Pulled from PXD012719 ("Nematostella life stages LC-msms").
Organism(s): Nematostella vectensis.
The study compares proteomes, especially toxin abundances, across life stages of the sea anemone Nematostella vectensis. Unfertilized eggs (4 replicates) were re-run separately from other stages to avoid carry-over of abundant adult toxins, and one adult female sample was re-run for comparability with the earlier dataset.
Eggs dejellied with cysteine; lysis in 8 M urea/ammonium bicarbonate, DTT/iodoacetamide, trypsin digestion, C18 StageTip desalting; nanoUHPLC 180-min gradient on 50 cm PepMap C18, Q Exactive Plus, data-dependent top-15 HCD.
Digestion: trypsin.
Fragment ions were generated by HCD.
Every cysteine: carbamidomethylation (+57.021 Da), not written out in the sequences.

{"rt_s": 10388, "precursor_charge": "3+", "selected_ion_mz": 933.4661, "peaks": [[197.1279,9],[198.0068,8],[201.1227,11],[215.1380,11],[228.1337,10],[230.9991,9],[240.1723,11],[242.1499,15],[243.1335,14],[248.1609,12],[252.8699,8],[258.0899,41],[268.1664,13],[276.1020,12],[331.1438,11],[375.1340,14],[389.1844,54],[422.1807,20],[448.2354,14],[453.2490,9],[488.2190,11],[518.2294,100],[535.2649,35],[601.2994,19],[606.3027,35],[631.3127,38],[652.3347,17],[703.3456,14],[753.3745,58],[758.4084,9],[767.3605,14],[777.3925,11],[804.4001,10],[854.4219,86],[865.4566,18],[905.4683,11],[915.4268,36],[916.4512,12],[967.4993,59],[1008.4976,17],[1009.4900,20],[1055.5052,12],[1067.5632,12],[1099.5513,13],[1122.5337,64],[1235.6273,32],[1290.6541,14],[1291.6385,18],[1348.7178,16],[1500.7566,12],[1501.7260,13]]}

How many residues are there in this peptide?
Length: 25 residues.

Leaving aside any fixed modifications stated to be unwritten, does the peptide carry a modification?
No modifications to list.

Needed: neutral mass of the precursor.
The m/z less the proton mass (1.00728), all multiplied by 3, is 2797.376 Da.

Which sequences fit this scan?
VCDLLGQEIAQAGFTEVLTFALCSR (99%)

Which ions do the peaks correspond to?
854.42 y(7), 967.50 y(8), 753.37 y(6), 915.43 b(8), 535.26 y(4), 606.30 y(5), 422.18 y(3), 601.30 b(5), 243.13 internal EI, 375.13 b(3), 1099.55 b(10), 1500.76 y(13), 777.39 y(14)-H2O(2+), 215.14 internal LT, 488.22 b(4), 197.13 internal LT-H2O